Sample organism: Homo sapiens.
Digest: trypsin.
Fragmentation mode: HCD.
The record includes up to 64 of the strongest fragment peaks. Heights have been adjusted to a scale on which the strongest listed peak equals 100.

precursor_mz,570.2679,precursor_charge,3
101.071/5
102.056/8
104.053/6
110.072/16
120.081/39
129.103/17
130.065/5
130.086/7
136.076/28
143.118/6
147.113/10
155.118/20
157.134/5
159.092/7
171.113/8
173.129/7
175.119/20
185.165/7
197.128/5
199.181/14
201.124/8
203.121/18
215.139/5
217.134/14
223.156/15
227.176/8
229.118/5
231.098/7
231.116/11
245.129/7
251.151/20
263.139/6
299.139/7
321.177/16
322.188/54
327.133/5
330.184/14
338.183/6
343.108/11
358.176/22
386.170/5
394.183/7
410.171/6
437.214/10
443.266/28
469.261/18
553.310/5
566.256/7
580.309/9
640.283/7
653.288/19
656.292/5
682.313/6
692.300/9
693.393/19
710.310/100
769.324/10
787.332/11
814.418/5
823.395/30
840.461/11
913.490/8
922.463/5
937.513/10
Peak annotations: [(175.12, "y1 +R"), (322.19, "y2 +F"), (437.21, "y3 +D"), (566.26, "y4 +E"), (653.29, "y5 +S"), (710.31, "y6 +G"), (823.40, "y7 +I"), (922.46, "y8 +V"), (231.12, "b2 +VM"), (394.18, "b3 +Y"), (787.33, "b6 +YTE"), (692.30, "y6-H2O"), (640.28, "b5-H2O"), (769.32, "b6-H2O"), (203.12, "a2"), (143.12, "internal IG-CO"), (171.11, "internal IG"), (201.12, "internal EV-CO"), (229.12, "internal EV"), (231.10, "internal TE"), (299.14, "internal YY-CO"), (327.13, "internal YY"), (102.06, "immonium E"), (104.05, "immonium M"), (120.08, "immonium F"), (136.08, "immonium Y")]
Rank 1: VMYYTEVIGSEDFR
Estimated confidence: 0.99
Also possible: none in contention
Mods: none
Calculated monoisotopic mass: 1707.7814 Da
Precursor mass error: +0.3 ppm
Explained intensity: 52%
Cleavages seen: 10 of 13
Protein match: SEC14-like protein 1 (SEC14L1, Q92503)
Protein's organism: Homo sapiens
Observed mass: 1707.782 Da